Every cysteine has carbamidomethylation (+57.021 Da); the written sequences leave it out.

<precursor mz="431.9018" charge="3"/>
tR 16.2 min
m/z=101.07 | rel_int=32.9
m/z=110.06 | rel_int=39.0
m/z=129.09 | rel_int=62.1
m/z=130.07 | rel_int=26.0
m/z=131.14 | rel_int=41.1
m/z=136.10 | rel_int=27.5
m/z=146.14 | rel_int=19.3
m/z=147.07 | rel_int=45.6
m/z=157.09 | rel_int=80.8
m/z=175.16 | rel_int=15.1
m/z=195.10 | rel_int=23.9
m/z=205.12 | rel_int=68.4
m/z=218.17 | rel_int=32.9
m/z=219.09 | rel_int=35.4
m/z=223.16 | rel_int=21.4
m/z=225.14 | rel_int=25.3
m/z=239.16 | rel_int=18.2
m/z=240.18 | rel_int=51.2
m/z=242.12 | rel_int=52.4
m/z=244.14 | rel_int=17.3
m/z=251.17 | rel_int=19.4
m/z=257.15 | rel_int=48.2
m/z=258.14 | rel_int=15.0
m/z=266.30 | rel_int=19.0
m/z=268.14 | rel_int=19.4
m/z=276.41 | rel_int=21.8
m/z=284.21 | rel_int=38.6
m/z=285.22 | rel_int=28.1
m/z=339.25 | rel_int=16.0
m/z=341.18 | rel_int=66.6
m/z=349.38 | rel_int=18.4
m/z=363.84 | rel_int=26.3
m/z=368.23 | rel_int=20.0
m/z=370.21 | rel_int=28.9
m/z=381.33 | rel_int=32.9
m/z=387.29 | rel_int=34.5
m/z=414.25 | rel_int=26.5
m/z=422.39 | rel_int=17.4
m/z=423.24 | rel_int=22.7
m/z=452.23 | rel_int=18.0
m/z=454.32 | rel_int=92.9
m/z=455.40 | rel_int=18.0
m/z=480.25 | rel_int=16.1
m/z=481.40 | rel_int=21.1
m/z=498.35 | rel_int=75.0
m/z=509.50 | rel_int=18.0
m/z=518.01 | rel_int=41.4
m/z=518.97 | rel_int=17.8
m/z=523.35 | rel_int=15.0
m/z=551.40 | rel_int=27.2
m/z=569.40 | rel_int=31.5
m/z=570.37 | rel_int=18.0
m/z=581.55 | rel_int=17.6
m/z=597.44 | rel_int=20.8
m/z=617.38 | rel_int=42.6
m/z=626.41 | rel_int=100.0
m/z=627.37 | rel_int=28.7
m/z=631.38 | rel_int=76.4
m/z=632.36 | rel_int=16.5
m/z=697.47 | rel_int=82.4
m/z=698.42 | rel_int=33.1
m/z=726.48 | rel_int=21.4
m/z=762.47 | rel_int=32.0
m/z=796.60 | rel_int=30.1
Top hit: LQQQVAGDIGHK - firm, 99%
Error: -0.1 ppm; Matched intensity: 44%; Bonds covered: 10 of 11; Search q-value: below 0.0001; Organism: Toxoplasma gondii; Observed mass: 1292.684 Da; Order not fixed by the main ion series: L1-Q2
Fragment matches: y6 = 626.41; y4 = 454.32; y7 = 697.47; b4 = 498.35; y3 = 341.18; y1-H2O = 129.09; b2 = 242.12; y1 = 147.07; imm H = 110.06; y2 = 284.21; y7+i = 698.42; y5 = 569.40; y8 = 796.60; b3 = 370.21; y6+i = 627.37; y5-H2O = 551.40; b2-NH3 = 225.14; b5 = 597.44; y8³⁺ or y2-H2O = 266.30; y7²⁺ = 349.38; y4+i = 455.40; b4-H2O = 480.25

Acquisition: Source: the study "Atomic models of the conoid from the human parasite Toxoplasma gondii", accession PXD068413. The sample was taken from Toxoplasma gondii. Protease used: trypsin. The experiment used Orbitrap Eclipse as its mass spectrometer. Fragment masses are of low resolution, good to about 0.5 m/z.